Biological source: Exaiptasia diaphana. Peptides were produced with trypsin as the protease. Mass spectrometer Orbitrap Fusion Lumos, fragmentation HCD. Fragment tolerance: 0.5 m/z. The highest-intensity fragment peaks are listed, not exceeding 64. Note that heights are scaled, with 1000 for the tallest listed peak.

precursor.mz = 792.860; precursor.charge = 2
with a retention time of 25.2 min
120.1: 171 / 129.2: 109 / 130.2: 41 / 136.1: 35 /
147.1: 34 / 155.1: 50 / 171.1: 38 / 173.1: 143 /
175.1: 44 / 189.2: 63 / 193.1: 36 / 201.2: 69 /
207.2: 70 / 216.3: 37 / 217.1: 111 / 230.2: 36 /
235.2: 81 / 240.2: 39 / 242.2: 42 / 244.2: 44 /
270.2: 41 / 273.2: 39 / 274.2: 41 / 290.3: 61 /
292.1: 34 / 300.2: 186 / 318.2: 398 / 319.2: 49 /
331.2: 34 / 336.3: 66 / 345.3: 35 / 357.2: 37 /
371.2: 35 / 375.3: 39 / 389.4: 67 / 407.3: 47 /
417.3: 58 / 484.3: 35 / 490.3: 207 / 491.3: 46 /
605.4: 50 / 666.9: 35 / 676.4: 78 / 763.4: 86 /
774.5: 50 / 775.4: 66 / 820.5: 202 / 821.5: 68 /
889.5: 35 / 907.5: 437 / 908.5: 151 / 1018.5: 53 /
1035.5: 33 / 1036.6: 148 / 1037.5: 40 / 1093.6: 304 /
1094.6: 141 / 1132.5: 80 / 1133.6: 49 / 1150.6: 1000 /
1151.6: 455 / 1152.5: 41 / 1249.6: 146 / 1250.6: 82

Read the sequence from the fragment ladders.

From precursor m/z 792.860 and charge 2+, the neutral mass comes to 1583.705 Da.

Stepping through the y ions from the C-terminus, beginning from water plus a proton (19.018):
y2 290.3: +271.3 = possibly D + R
y3 389.4: +99.1 = V
y4 490.3: +100.9 = T
y5 605.4: +115.1 = D
y6 676.4: +71.0 = A
y7 763.4: +87.0 = S
y8 820.5: +57.1 = G
y9 907.5: +87.0 = S
y10 1036.6: +129.1 = E
y11 1093.6: +57.0 = G
y12 1150.6: +57.0 = G
y13 1249.6: +99.0 = V
From the last y ion up to MH+: 335.1 = an unresolved gap

Beginning at a proton (1.007), read the b ions from the N-terminus:
b2 235.2: +234.2 = possibly A + Y, or F + S, or H + P, or M(+15.99) + S
b3 336.3: +101.1 = T

These singly charged ions give only part of the sequence: [234.2 Da]TVGGESGSADTV[271.3 Da].

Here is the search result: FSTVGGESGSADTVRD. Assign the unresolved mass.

234.2 = FS (calculated 234.100)
271.3 = RD (calculated 271.128)
The peptide's calculated mass is 1583.706 Da.

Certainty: near certain, 99%
Fragment matches: [(207.2, "a2"), (217.1, "b2-18"), (235.2, "b2"), (273.2, "y2-17"), (290.3, "y2"), (318.2, "b3-18"), (336.3, "b3"), (371.2, "y3-18"), (389.4, "y3"), (407.3, "a4"), (417.3, "b4-18"), (490.3, "y4"), (491.3, "y4 iso1"), (605.4, "y5"), (676.4, "y6"), (763.4, "y7"), (820.5, "y8"), (821.5, "y8 iso1"), (889.5, "y9-18"), (907.5, "y9"), (908.5, "y9 iso1"), (1018.5, "y10-18"), (1036.6, "y10"), (1037.5, "y10 iso1"), (1093.6, "y11"), (1094.6, "y11 iso1"), (1132.5, "y12-18"), (1150.6, "y12"), (1151.6, "y12 iso1"), (1249.6, "y13"), (1250.6, "y13 iso1")]